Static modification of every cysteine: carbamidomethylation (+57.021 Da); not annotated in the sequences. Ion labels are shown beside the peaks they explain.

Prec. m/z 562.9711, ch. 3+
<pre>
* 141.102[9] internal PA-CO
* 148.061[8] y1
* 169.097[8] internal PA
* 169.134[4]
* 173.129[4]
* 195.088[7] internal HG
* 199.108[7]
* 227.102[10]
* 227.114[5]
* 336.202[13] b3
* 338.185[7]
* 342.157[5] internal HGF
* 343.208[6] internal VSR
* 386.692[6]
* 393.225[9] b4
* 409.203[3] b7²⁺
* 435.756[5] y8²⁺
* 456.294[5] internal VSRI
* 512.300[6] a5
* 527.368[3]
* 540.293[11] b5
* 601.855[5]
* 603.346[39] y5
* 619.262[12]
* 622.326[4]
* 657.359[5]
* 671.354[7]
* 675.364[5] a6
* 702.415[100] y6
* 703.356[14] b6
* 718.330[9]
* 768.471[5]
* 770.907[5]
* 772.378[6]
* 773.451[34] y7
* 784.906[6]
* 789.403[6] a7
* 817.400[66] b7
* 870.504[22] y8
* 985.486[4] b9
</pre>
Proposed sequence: VVHGFYNPAVSRIVE, probability 0.99
PTMs: none
Calculated monoisotopic mass: 1685.8889 Da
Precursor mass error: +1.5 ppm
Bonds covered: 9 of 14
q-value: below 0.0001
Protein: Calcium-transporting ATPase type 2C member 1 (Atp2c1, Q80XR2)
Protein positions: 391-405
Organism: Mus musculus
Measured neutral mass: 1685.891 Da

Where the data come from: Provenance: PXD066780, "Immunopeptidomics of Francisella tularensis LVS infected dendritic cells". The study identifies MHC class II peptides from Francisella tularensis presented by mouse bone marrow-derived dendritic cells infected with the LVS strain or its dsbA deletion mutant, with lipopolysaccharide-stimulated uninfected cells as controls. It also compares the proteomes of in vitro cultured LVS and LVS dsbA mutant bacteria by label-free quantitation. Was there a digestion step? No, the peptides were measured without protease treatment. Measurements were performed with Q Exactive as the instrument.